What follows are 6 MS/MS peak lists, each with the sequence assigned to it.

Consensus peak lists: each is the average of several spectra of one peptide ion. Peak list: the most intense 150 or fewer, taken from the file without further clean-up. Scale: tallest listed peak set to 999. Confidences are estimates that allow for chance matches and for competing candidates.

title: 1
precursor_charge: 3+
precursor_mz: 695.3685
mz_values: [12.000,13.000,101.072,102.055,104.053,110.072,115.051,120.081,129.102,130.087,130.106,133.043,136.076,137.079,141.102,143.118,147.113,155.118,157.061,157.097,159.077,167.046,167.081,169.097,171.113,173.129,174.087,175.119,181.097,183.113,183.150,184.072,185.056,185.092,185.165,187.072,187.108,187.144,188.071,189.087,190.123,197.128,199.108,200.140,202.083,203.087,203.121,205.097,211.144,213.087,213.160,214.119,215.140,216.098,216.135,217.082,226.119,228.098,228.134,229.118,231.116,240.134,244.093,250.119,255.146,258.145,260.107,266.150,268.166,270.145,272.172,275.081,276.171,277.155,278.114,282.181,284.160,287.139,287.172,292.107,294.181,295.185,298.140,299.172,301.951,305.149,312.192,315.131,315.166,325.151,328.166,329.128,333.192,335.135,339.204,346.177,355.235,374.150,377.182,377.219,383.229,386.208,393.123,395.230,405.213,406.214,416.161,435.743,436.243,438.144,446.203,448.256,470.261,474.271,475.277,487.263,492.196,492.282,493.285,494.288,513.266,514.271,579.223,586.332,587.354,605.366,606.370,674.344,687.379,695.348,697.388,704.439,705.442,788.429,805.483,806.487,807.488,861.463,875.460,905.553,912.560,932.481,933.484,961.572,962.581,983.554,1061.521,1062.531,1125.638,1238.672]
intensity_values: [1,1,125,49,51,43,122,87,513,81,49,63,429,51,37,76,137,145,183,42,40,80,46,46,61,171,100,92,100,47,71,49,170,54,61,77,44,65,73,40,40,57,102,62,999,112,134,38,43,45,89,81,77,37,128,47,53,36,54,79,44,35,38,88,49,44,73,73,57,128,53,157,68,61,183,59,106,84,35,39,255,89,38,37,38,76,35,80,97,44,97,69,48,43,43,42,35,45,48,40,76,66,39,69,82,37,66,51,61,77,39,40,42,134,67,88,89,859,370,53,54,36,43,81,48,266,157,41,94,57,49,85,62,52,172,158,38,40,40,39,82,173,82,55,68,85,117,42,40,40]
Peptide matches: {"SNIDTSKVN[+0.9840]YGVTVLPTFK": "99%"}
PTMs: deamidation on N9 | Formula: C94H150N22O31 | Monoisotopic mass: 2083.0837 Da
Ions assigned:
| m/z | ion |
|---|---|
| 147.11 | y1 |
| 294.18 | y2 |
| 395.23 | y3 |
| 492.28 | y4 |
| 605.37 | y5 |
| 704.44 | y6 |
| 805.48 | y7 |
| 961.57 | y9 |
| 202.08 | b2 |
| 315.17 | b3 |
| 129.10 | y1-H2O |
| 130.09 | y1-NH3 |
| 276.17 | y2-H2O |
| 277.16 | y2-NH3 |
| 377.22 | y3-H2O |
| 474.27 | y4-H2O |
| 587.35 | y5-H2O |
| 184.07 | b2-H2O |
| 185.06 | b2-NH3 |
| 298.14 | b3-NH3 |
| 174.09 | a2 |
| 287.17 | a3 |
| 240.13 | internal GVT-H2O |
| 258.15 | internal GVT |
| 312.19 | internal LPT |
| 328.17 | internal PTF-H2O |
| 346.18 | internal PTF |
| 120.08 | imm. F |
| 136.08 | imm. Y |
| 130.11 | y1-H2O isotope |
| 137.08 | imm. Y isotope |
| 203.09 | b2 isotope |
| 295.19 | y2 isotope |
| 475.28 | y4-H2O isotope |
| 493.29 | y4 isotope |
| 494.29 | y4 2nd isotope |
| 606.37 | y5 isotope |
| 705.44 | y6 isotope |
| 806.49 | y7 isotope |
| 807.49 | y7 2nd isotope |

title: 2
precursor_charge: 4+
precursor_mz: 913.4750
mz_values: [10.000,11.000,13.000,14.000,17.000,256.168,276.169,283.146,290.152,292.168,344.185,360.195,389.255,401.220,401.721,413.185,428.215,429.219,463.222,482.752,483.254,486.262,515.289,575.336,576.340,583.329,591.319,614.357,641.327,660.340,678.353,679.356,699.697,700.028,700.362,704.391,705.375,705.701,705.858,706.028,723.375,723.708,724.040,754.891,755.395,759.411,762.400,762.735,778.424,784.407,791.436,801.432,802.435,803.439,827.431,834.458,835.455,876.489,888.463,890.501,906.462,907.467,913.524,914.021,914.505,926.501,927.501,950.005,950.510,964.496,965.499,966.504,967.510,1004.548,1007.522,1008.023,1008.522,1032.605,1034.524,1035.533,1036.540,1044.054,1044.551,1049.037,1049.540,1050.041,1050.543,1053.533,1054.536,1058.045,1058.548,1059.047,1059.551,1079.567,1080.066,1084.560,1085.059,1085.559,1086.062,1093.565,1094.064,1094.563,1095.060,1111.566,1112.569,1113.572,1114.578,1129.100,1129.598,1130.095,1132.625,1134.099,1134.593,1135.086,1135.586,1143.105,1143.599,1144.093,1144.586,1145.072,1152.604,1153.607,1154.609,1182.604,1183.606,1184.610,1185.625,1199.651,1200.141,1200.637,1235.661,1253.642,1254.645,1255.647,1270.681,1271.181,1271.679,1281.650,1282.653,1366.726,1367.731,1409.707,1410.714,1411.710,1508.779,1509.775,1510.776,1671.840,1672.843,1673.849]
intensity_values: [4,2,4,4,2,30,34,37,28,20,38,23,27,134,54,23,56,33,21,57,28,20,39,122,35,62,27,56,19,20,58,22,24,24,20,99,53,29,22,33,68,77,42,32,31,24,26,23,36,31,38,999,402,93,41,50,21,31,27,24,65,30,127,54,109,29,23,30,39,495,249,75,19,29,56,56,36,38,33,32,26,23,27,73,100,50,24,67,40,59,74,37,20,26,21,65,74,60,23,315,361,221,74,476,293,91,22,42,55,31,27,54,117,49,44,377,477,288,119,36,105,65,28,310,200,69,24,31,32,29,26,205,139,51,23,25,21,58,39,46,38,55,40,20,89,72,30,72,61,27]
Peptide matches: {"SFIDKLSDFVEQVYKVDTAVIAAFYPEWLTR": "99%"}
PTMs: none | Formula: C173H256N38O49 | Monoisotopic mass: 3649.8708 Da
Ions assigned:
| m/z | ion |
|---|---|
| 276.17 | y2 |
| 389.26 | y3 |
| 575.34 | y4 |
| 801.43 | y6 |
| 401.22 | y6^2+ |
| 964.50 | y7 |
| 482.75 | y7^2+ |
| 1111.57 | y8 |
| 1182.60 | y9 |
| 1253.64 | y10 |
| 1366.73 | y11 |
| 926.50 | y16^2+ |
| 463.22 | b4 |
| 591.32 | b5 |
| 791.44 | b7 |
| 906.46 | b8 |
| 1053.53 | b9 |
| 1152.60 | b10 |
| 1281.65 | b11 |
| 641.33 | b11^2+ |
| 1409.71 | b12 |
| 1508.78 | b13 |
| 754.89 | b13^2+ |
| 1671.84 | b14 |
| 950.01 | b16^2+ |
| 1007.52 | b17^2+ |
| 1058.05 | b18^2+ |
| 705.70 | b18^3+ |
| 1093.57 | b19^2+ |
| 1143.11 | b20^2+ |
| 762.40 | b20^3+ |
| 1199.65 | b21^2+ |
| 1270.68 | b23^2+ |
| 784.41 | y6-NH3 |
| 1134.59 | b10-H2O |
| 1049.04 | b18-H2O^2+ |
| 1084.56 | b19-H2O^2+ |
| 1134.10 | b20-H2O^2+ |
| 256.17 | internal IAA |
| 290.15 | internal AAF |
| 292.17 | internal YK |
| 413.19 | internal PEW |
| 429.22 | internal EWL |
| 401.72 | y6^2+ isotope |
| 483.25 | y7^2+ isotope |
| 576.34 | y4 isotope |
| 706.03 | b18^3+ isotope |
| 755.40 | b13^2+ isotope |
| 762.74 | b20^3+ isotope |
| 802.44 | y6 isotope |
| 803.44 | y6 2nd isotope |
| 907.47 | b8 isotope |
| 950.51 | b16^2+ isotope |
| 965.50 | y7 isotope |
| 966.50 | y7 2nd isotope |
| 967.51 | y7 3rd isotope |
| 1008.02 | b17^2+ isotope |
| 1008.52 | b17^2+ 2nd isotope |
| 1049.54 | b18-H2O^2+ isotope |
| 1050.04 | b18-H2O^2+ 2nd isotope |
| 1050.54 | b18-H2O^2+ 3rd isotope |
| 1054.54 | b9 isotope |
| 1058.55 | b18^2+ isotope |
| 1059.05 | b18^2+ 2nd isotope |
| 1059.55 | b18^2+ 3rd isotope |
| 1085.06 | b19-H2O^2+ isotope |
| 1085.56 | b19-H2O^2+ 2nd isotope |
| 1086.06 | b19-H2O^2+ 3rd isotope |
| 1094.06 | b19^2+ isotope |
| 1094.56 | b19^2+ 2nd isotope |
| 1095.06 | b19^2+ 3rd isotope |
| 1112.57 | y8 isotope |
| 1113.57 | y8 2nd isotope |
| 1114.58 | y8 3rd isotope |
| 1135.59 | b10-H2O isotope |
| 1143.60 | b20^2+ isotope |
| 1144.09 | b20^2+ 2nd isotope |
| 1144.59 | b20^2+ 3rd isotope |
| 1153.61 | b10 isotope |
| 1154.61 | b10 2nd isotope |
| 1183.61 | y9 isotope |
| 1184.61 | y9 2nd isotope |
| 1185.63 | y9 3rd isotope |
| 1200.14 | b21^2+ isotope |
| 1200.64 | b21^2+ 2nd isotope |
| 1254.65 | y10 isotope |
| 1255.65 | y10 2nd isotope |
| 1271.18 | b23^2+ isotope |
| 1271.68 | b23^2+ 2nd isotope |
| 1282.65 | b11 isotope |
| 1367.73 | y11 isotope |
| 1410.71 | b12 isotope |
| 1411.71 | b12 2nd isotope |
| 1509.78 | b13 isotope |
| 1510.78 | b13 2nd isotope |
| 1672.84 | b14 isotope |
| 1673.85 | b14 2nd isotope |

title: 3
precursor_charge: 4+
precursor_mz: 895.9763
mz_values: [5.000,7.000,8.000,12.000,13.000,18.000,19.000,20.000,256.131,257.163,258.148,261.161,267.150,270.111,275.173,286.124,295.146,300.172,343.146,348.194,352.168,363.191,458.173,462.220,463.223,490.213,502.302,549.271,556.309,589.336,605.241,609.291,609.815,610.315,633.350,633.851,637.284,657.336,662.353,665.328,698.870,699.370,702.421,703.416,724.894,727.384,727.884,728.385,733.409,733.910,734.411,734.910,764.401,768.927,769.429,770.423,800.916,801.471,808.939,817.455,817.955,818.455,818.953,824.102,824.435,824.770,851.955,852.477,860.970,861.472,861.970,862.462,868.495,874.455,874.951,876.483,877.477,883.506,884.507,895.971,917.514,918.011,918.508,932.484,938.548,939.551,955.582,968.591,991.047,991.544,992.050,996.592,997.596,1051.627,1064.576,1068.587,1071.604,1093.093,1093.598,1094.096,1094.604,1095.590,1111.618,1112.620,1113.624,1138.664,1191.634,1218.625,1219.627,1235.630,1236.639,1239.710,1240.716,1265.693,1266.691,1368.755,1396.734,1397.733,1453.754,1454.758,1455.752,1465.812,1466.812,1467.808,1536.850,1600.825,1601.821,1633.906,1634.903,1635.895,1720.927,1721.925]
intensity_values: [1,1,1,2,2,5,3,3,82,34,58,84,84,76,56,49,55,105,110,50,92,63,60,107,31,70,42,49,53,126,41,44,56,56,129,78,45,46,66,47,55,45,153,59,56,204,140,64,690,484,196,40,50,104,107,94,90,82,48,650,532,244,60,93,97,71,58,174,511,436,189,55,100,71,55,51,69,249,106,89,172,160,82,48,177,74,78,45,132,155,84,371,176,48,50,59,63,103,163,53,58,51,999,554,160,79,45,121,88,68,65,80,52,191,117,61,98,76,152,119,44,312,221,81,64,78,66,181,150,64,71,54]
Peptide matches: {"SGVAADRLILDPGMGFFLSPAPETSLHVLSNLQK": "99%"}
PTMs: none | Formula: C161H258N42O48S | Monoisotopic mass: 3579.8759 Da
Ions assigned:
| m/z | ion |
|---|---|
| 275.17 | y2 |
| 502.30 | y4 |
| 589.34 | y5 |
| 702.42 | y6 |
| 938.55 | y8 |
| 1051.63 | y9 |
| 1138.66 | y10 |
| 1239.71 | y11 |
| 1368.76 | y12 |
| 1465.81 | y13 |
| 733.41 | y13^2+ |
| 1536.85 | y14 |
| 768.93 | y14^2+ |
| 1633.91 | y15 |
| 817.46 | y15^2+ |
| 1720.93 | y16 |
| 860.97 | y16^2+ |
| 917.51 | y17^2+ |
| 991.05 | y18^2+ |
| 1064.58 | y19^2+ |
| 1093.09 | y20^2+ |
| 824.10 | y23^3+ |
| 657.34 | b7 |
| 770.42 | b8 |
| 883.51 | b9 |
| 996.59 | b10 |
| 1111.62 | b11 |
| 556.31 | b11^2+ |
| 1265.69 | b13 |
| 633.35 | b13^2+ |
| 1396.73 | b14 |
| 698.87 | b14^2+ |
| 1453.75 | b15 |
| 727.38 | b15^2+ |
| 1600.83 | b16 |
| 800.92 | b16^2+ |
| 874.46 | b17^2+ |
| 257.16 | y2-H2O |
| 258.15 | y2-NH3 |
| 724.89 | y13-NH3^2+ |
| 808.94 | y15-NH3^2+ |
| 1093.60 | b11-H2O |
| 1191.63 | b12-NH3 |
| 968.59 | a10 |
| 895.97 | precursor^4+ |
| 256.13 | internal SPA |
| 261.16 | internal FL |
| 267.15 | internal FF-CO |
| 270.11 | internal DPG |
| 286.12 | internal PGM |
| 295.15 | internal FF |
| 343.15 | internal PGMG |
| 348.19 | internal FLS |
| 352.17 | internal GFF |
| 490.21 | internal PGMGF |
| 637.28 | internal PGMGFF |
| 665.33 | internal PETSLH |
| 633.85 | b13^2+ isotope |
| 699.37 | b14^2+ isotope |
| 703.42 | y6 isotope |
| 727.88 | b15^2+ isotope |
| 728.39 | b15^2+ 2nd isotope |
| 733.91 | y13^2+ isotope |
| 734.41 | y13^2+ 2nd isotope |
| 734.91 | y13^2+ 3rd isotope |
| 769.43 | y14^2+ isotope |
| 817.96 | y15^2+ isotope |
| 818.46 | y15^2+ 2nd isotope |
| 818.95 | y15^2+ 3rd isotope |
| 824.44 | y23^3+ isotope |
| 824.77 | y23^3+ 2nd isotope |
| 861.47 | y16^2+ isotope |
| 861.97 | y16^2+ 2nd isotope |
| 862.46 | y16^2+ 3rd isotope |
| 874.95 | b17^2+ isotope |
| 884.51 | b9 isotope |
| 918.01 | y17^2+ isotope |
| 918.51 | y17^2+ 2nd isotope |
| 939.55 | y8 isotope |
| 991.54 | y18^2+ isotope |
| 992.05 | y18^2+ 2nd isotope |
| 997.60 | b10 isotope |
| 1094.60 | b11-H2O isotope |
| 1095.59 | b11-H2O 2nd isotope |
| 1112.62 | b11 isotope |
| 1113.62 | b11 2nd isotope |
| 1240.72 | y11 isotope |
| 1266.69 | b13 isotope |
| 1397.73 | b14 isotope |
| 1454.76 | b15 isotope |
| 1455.75 | b15 2nd isotope |
| 1466.81 | y13 isotope |
| 1467.81 | y13 2nd isotope |
| 1601.82 | b16 isotope |
| 1634.90 | y15 isotope |
| 1635.90 | y15 2nd isotope |
| 1721.93 | y16 isotope |

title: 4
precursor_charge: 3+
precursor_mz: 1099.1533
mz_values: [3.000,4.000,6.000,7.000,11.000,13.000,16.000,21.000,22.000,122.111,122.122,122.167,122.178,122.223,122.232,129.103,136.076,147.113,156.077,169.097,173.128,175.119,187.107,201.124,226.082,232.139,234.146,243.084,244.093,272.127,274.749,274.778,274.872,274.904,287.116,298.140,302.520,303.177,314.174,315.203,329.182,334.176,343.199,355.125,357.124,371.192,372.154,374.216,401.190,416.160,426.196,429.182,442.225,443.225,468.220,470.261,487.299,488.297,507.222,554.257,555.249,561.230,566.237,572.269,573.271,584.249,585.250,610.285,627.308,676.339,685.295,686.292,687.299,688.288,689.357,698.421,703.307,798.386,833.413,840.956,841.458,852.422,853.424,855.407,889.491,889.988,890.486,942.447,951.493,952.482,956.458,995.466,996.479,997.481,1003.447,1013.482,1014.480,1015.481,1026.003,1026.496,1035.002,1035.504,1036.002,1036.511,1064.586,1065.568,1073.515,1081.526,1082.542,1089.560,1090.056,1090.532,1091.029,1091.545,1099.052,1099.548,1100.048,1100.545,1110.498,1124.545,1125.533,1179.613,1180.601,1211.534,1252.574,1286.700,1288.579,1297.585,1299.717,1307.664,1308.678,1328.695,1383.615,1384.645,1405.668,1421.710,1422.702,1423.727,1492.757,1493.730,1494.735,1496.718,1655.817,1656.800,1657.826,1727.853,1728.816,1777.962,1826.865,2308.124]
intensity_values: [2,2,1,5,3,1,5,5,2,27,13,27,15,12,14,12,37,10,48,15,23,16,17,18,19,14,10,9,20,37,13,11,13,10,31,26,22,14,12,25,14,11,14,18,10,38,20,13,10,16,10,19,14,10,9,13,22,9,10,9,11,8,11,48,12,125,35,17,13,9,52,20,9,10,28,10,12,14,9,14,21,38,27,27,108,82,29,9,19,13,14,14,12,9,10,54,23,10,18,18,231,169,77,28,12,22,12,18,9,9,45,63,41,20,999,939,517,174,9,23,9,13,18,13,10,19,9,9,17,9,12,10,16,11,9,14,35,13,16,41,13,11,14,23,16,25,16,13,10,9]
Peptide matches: {"SIQNEMPGYNEMNQYLNQQGTGLTPAEMH": "99%"}
PTMs: none | Formula: C138H211N39O49S3 | Monoisotopic mass: 3294.4380 Da
Ions assigned:
| m/z | ion |
|---|---|
| 156.08 | y1 |
| 287.12 | y2 |
| 416.16 | y3 |
| 584.25 | y5 |
| 685.30 | y6 |
| 798.39 | y7 |
| 855.41 | y8 |
| 956.46 | y9 |
| 1013.48 | y10 |
| 1383.62 | y13 |
| 1496.72 | y14 |
| 201.12 | b2 |
| 329.18 | b3 |
| 572.27 | b5 |
| 703.31 | b6 |
| 566.24 | y5-H2O |
| 995.47 | y10-H2O |
| 1252.57 | y12-NH3 |
| 942.45 | y17-H2O^2+ |
| 1211.53 | y21-NH3^2+ |
| 1288.58 | y23-NH3^2+ |
| 426.20 | b4-NH3 |
| 554.26 | b5-H2O |
| 555.25 | b5-NH3 |
| 173.13 | a2 |
| 298.14 | internal PAE |
| 372.15 | internal QNE |
| 429.18 | internal PAEM |
| 561.23 | internal PGYNE |
| 136.08 | imm. Y |
| 573.27 | b5 isotope |
| 585.25 | y5 isotope |
| 686.29 | y6 isotope |
| 687.30 | y6 2nd isotope |
| 996.48 | y10-H2O isotope |
| 997.48 | y10-H2O 2nd isotope |
| 1014.48 | y10 isotope |
| 1015.48 | y10 2nd isotope |

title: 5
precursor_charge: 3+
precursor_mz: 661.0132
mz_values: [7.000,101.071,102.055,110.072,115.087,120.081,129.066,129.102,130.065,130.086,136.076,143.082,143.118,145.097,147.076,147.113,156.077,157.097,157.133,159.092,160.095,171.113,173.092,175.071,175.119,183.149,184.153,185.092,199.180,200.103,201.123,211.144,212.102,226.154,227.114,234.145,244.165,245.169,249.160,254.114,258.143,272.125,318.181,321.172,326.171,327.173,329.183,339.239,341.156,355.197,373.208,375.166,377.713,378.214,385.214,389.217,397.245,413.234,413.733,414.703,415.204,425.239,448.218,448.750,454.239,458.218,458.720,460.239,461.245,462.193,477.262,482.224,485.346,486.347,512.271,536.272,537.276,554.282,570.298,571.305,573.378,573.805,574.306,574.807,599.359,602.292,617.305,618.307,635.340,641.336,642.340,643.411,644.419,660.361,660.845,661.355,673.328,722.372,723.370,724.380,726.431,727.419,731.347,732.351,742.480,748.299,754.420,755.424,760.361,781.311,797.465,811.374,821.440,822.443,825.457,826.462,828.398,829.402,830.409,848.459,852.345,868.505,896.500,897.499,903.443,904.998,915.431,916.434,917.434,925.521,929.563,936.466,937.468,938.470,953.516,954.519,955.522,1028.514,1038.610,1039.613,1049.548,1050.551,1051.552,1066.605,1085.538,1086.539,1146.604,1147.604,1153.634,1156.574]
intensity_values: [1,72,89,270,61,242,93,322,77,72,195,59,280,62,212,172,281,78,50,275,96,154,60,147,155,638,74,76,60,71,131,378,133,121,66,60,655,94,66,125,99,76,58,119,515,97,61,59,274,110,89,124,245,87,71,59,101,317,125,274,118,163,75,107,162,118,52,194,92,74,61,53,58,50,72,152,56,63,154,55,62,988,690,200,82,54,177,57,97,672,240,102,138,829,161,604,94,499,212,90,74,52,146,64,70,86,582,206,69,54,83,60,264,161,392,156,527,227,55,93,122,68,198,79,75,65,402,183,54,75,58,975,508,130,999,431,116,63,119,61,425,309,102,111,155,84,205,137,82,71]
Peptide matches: {"RLDNAALAAGISPNYINAH": "99%"}
PTMs: none | Formula: C86H137N27O27 | Monoisotopic mass: 1980.0177 Da
Ions assigned:
| m/z | ion |
|---|---|
| 156.08 | y1 |
| 227.11 | y2 |
| 341.16 | y3 |
| 454.24 | y4 |
| 617.31 | y5 |
| 731.35 | y6 |
| 828.40 | y7 |
| 414.70 | y7^2+ |
| 915.43 | y8 |
| 458.22 | y8^2+ |
| 1028.51 | y9 |
| 1085.54 | y10 |
| 1156.57 | y11 |
| 570.30 | b5 |
| 641.34 | b6 |
| 321.17 | b6^2+ |
| 754.42 | b7 |
| 377.71 | b7^2+ |
| 825.46 | b8 |
| 413.23 | b8^2+ |
| 896.50 | b9 |
| 448.75 | b9^2+ |
| 953.52 | b10 |
| 477.26 | b10^2+ |
| 1066.61 | b11 |
| 1153.63 | b12 |
| 811.37 | y7-NH3 |
| 726.43 | a7 |
| 797.47 | a8 |
| 868.51 | a9 |
| 925.52 | a10 |
| 1038.61 | a11 |
| 101.07 | internal AG-CO |
| 115.09 | internal AA-CO |
| 129.07 | internal AG |
| 143.08 | internal AA |
| 143.12 | internal GI-CO |
| 157.10 | internal SP-CO |
| 171.11 | internal GI |
| 185.09 | internal SP |
| 200.10 | internal AAG |
| 201.12 | internal IS |
| 212.10 | internal PN |
| 258.14 | internal GIS |
| 329.18 | internal AGIS |
| 355.20 | internal GISP |
| 375.17 | internal PNY |
| 462.19 | internal SPNY |
| 602.29 | internal PNYIN |
| 673.33 | internal PNYINA |
| 110.07 | imm. H |
| 136.08 | imm. Y |
| 378.21 | b7^2+ isotope |
| 413.73 | b8^2+ isotope |
| 415.20 | y7^2+ isotope |
| 458.72 | y8^2+ isotope |
| 571.31 | b5 isotope |
| 618.31 | y5 isotope |
| 642.34 | b6 isotope |
| 732.35 | y6 isotope |
| 755.42 | b7 isotope |
| 826.46 | b8 isotope |
| 829.40 | y7 isotope |
| 830.41 | y7 2nd isotope |
| 897.50 | b9 isotope |
| 916.43 | y8 isotope |
| 917.43 | y8 2nd isotope |
| 954.52 | b10 isotope |
| 955.52 | b10 2nd isotope |
| 1039.61 | a11 isotope |
| 1086.54 | y10 isotope |

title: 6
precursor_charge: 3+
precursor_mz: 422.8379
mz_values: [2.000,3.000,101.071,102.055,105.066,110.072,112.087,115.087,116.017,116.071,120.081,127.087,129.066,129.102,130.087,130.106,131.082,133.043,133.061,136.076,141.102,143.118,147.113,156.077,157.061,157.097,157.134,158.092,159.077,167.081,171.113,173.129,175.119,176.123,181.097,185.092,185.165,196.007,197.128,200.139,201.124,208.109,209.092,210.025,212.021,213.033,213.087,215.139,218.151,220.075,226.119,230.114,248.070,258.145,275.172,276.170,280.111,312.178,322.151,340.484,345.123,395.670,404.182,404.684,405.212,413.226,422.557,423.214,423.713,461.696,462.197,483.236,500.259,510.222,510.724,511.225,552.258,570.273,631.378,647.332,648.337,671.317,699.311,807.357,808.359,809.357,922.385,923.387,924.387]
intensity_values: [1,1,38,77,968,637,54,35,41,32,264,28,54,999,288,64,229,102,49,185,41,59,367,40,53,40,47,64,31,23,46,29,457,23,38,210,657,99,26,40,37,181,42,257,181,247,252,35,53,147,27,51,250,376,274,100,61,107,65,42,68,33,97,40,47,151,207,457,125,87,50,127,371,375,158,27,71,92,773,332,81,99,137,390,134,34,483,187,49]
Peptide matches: {"SC[+57.0215]PDC[+57.0215]FSTHR": "99%"}
PTMs: carbamidomethylation on C2 and carbamidomethylation on C5 | Formula: C50H75N17O18S2 | Monoisotopic mass: 1265.4917 Da
Ions assigned:
| m/z | ion |
|---|---|
| 175.12 | y1 |
| 312.18 | y2 |
| 413.23 | y3 |
| 500.26 | y4 |
| 647.33 | y5 |
| 807.36 | y6 |
| 404.18 | y6^2+ |
| 922.39 | y7 |
| 461.70 | y7^2+ |
| 510.22 | y8^2+ |
| 340.48 | y8^3+ |
| 248.07 | b2 |
| 345.12 | b3 |
| 158.09 | y1-NH3 |
| 483.24 | y4-NH3 |
| 395.67 | y6-NH3^2+ |
| 220.08 | a2 |
| 110.07 | imm. H |
| 112.09 | imm. R-NH3 |
| 120.08 | imm. F |
| 133.04 | imm. C(cam) |
| 176.12 | y1 isotope |
| 404.68 | y6^2+ isotope |
| 462.20 | y7^2+ isotope |
| 510.72 | y8^2+ isotope |
| 511.23 | y8^2+ 2nd isotope |
| 648.34 | y5 isotope |
| 808.36 | y6 isotope |
| 809.36 | y6 2nd isotope |
| 923.39 | y7 isotope |
| 924.39 | y7 2nd isotope |

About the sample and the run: The origin of the sample is Escherichia coli. The method of fragmentation was HCD.